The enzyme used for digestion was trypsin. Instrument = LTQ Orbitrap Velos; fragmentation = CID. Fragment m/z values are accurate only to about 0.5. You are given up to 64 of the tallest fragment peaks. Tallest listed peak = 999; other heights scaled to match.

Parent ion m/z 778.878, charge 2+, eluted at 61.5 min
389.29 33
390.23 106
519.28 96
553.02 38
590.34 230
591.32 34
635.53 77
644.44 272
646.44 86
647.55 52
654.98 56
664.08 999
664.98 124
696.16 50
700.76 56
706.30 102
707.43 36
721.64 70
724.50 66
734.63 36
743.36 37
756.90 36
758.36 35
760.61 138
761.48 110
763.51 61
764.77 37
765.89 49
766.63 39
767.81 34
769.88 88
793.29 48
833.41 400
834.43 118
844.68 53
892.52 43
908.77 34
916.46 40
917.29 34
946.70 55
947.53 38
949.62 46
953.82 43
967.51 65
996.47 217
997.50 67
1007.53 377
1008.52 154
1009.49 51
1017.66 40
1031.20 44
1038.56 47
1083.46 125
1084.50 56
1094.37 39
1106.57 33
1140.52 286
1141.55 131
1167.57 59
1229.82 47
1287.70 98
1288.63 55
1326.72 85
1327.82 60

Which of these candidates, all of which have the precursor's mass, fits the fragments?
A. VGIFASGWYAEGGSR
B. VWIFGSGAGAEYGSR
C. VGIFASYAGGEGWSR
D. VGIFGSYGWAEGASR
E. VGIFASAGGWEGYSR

Candidate D, VGIFGSYGWAEGASR. Matched ions (b and y): 4 for A, 1 for B, 4 for C, 14 for D and 7 for E.

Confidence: 99%
Assignments: 389.29 a4 | 390.23 y4 | 519.28 y5 | 590.34 y6 | 591.32 y6 isotope | 644.44 y12 2+ | 706.30 b7-H2O | 707.43 b7-H2O isotope | 724.50 b7 | 758.36 y7-H2O | 769.88 p-H2O 2+ | 833.41 y8 | 834.43 y8 isotope | 967.51 b9 | 996.47 y9 | 997.50 y9 isotope | 1038.56 b10 | 1083.46 y10 | 1084.50 y10 isotope | 1140.52 y11 | 1141.55 y11 isotope | 1167.57 b11 | 1287.70 y12 | 1288.63 y12 isotope